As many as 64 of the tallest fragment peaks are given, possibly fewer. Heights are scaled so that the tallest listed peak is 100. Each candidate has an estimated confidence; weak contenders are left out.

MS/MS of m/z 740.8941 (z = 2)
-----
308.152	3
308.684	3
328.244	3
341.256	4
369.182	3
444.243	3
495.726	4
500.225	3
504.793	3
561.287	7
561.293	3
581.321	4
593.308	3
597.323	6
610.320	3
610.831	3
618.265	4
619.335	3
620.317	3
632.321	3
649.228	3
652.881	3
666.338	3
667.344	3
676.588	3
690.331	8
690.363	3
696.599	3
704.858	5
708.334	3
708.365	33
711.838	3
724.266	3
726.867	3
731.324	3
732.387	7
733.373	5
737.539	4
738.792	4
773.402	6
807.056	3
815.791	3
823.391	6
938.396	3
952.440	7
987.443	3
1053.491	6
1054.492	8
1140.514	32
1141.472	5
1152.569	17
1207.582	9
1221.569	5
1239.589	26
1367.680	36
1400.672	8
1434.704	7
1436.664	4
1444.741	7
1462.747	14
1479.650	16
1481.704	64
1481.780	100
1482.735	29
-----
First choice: IKVSTEDGAYLER, 0.99
PTMs: none
Molecular formula: C64H105N17O23
Intensity explained: 30%
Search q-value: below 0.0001
Order not shown by the fragments: G8-R13
Ions assigned:
708.365  y6+
823.391  y7+
952.440  y8+
1053.491  y9+
1140.514  y10+
1239.589  y11+
1367.680  y12+
341.256  b3+
773.402  b7+
690.363  y6-H2O+
1221.569  y11-H2O+
732.387  parent-NH3++
1054.492  y9+ isotope

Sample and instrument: Sample from Chryseobacterium nematophagum. Recorded for this sample: material: culture supernatant (secreted proteins); time: overnight culture; extract: TCA precipitation. Cleaved with trypsin. The peptides were measured on timsTOF HT.